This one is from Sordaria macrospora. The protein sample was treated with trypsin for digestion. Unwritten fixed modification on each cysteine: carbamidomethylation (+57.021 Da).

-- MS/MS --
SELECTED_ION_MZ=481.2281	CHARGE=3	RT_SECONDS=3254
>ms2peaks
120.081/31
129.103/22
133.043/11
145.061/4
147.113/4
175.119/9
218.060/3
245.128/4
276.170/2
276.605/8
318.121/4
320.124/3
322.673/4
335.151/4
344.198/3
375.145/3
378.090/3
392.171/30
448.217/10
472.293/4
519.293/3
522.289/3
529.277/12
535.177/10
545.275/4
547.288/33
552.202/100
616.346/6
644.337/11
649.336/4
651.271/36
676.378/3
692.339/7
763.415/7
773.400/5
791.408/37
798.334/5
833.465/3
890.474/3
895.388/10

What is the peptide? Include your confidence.
DGFKVPFVCGCR
P(correct): 99%

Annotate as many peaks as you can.
imm F (120.081), imm C(cam) (133.043), a2 (145.061), y1 (175.119), int CG (218.060), int PF (245.128), int FK (276.170), y4++ (276.605), y2-NH3 (318.121), b3 (320.124), b6++ (322.673), y2 (335.151), int VPF (344.198), y3-NH3 (375.145), int CGC (378.090), y3 (392.171), b4 (448.217), int FKVP (472.293), a5 (519.293), b5-H2O (529.277), y4-NH3 (535.177), b5 (547.288), y4 (552.202), a6 (616.346), b6 (644.337), y5 (651.271), a7 (763.415), b7-H2O (773.400), b7 (791.408), y6 (798.334), b8 (890.474), y7 (895.388)

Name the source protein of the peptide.
pyridoxal 5'-phosphate synthase (glutamine hydrolyzing) (SMACR_04671, A0A8S8ZUG5), residues 122 to 133.

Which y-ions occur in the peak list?
y1, y2, y3, y4, y5, y6 and y7.

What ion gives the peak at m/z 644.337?
m/z 644.337, ion b6, the first 6 residues (DGFKVP), charge 1+.

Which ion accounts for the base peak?
That peak, m/z 552.202, is y4: the last 4 residues (CGCR), charge 1+.